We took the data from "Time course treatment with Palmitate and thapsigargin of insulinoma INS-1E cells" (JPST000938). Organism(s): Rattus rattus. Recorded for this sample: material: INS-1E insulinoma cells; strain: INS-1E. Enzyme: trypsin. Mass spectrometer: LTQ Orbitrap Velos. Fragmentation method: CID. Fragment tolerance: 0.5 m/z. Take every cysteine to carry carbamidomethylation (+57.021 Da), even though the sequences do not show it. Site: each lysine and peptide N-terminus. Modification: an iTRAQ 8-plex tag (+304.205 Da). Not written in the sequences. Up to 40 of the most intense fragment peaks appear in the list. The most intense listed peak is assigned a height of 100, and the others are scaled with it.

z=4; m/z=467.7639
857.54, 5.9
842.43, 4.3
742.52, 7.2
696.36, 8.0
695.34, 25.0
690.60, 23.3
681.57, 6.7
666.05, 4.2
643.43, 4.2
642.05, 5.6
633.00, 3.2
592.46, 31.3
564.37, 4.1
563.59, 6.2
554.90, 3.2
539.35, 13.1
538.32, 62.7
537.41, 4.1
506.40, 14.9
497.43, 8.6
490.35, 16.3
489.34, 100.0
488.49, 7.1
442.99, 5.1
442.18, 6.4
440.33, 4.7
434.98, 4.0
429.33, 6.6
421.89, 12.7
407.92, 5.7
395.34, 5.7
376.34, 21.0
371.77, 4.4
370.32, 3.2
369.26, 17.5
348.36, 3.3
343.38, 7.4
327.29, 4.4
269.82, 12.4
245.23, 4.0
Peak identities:
- y2, 538.32
- y2++, 269.82
- y3++, 343.38
- y6++, 506.40
- y9++, 642.05
- y10++, 690.60
- b1, 376.34
- b2, 489.34
- b4, 643.43
- b5, 742.52
- b6, 857.54
- b6++, 429.33
- b9++, 592.46
- b10++, 666.05
- y6-H2O++, 497.43
- a1, 348.36
- b2 isotope, 490.35
- y2 isotope, 539.35
Best match: ALPGVDPNDFSK
P(correct): 99%
Precursor mass error: -1.9 ppm
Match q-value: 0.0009
Source protein: Proteasome activator complex subunit 4 (Psme4, A0A0G2KAX0)
Residues: 510-521
Order not shown by the fragments: P7-D9, S11-K12